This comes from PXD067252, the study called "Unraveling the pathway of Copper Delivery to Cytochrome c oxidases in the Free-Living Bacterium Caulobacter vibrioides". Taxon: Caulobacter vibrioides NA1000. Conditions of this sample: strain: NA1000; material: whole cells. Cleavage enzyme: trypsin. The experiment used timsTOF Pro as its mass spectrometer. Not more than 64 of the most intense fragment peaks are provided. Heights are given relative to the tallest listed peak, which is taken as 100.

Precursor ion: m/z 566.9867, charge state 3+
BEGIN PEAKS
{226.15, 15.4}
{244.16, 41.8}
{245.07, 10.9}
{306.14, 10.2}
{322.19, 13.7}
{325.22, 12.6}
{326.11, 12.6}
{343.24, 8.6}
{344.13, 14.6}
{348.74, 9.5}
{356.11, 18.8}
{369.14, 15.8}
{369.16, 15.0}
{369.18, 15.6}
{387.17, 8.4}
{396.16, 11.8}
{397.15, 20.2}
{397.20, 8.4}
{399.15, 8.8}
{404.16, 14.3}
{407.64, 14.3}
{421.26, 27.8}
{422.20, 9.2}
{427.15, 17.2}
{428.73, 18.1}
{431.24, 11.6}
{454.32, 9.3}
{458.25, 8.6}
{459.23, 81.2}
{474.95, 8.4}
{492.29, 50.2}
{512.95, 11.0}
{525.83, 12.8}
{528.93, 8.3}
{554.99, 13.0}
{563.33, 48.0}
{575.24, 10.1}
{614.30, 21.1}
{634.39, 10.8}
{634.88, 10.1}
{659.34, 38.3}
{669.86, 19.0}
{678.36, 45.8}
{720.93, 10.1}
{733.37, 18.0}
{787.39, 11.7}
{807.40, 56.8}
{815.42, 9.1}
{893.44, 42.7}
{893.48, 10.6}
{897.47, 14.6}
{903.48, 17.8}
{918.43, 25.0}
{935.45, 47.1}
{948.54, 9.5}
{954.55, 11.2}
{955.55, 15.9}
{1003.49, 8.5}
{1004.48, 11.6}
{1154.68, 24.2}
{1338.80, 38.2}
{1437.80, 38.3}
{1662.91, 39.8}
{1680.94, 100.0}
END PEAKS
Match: QMTALSIEEKPKVPK 0.99
Elemental formula: C75H131N19O23S | Precursor mass error: -0.2 ppm | Cleavages seen: 7 of 14 | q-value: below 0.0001 | From protein: Glucose-1-phosphate thymidylyltransferase (CCNA_01199, A0A0H3C7C7) | Organism: Caulobacter vibrioides | Neutral mass: 1697.938 Da
Fragment annotation:
  244.16 y2
  343.24 y3
  348.74 y6++
  954.55 y8
  1154.68 y10
  634.39 y11++
  1338.80 y12
  1003.49 b9
  325.22 y3-H2O
  344.13 b3-NH3
  614.30 b6-H2O
  669.86 b12-H2O++
  1437.80 b13-H2O